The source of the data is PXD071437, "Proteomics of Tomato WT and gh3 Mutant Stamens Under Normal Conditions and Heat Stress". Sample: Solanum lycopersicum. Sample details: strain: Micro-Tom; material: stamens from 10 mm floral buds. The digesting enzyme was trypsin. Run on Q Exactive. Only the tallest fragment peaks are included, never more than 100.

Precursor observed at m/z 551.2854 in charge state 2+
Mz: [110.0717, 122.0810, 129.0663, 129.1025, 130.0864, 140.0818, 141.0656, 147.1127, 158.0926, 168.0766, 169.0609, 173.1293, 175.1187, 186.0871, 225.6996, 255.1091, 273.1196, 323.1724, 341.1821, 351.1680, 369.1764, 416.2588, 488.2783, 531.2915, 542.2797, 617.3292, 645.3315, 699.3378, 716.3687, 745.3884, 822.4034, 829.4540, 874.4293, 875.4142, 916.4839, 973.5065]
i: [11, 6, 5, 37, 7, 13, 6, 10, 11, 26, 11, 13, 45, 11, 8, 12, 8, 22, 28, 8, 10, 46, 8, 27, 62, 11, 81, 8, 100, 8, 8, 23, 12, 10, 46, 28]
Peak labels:
y1 +R 175.1187
y3 +QL 416.2588
y4 +D 531.2915
y5 +N 645.3315
y5^2 323.1724
y6 +A 716.3687
y7 +L 829.4540
y8 +S 916.4839
y9 +G 973.5065
b2 +QG 186.0871
b3 +S 273.1196
y6-NH3 699.3378
b2-H2O 168.0766
b2-NH3 169.0609
b3-H2O 255.1091
b4-NH3 369.1764
a2 158.0926
prec-H2O^2 542.2797
Best candidate: QGSLANDQLR
Match confidence: confident
Runners-up: none in contention
Modified residues: none
Molecular formula: C44H76N16O17
Calculated monoisotopic mass: 1100.5574 Da
Precursor error: -1.1 ppm
Matched intensity: 73%
Precursor neutral mass: 1100.556 Da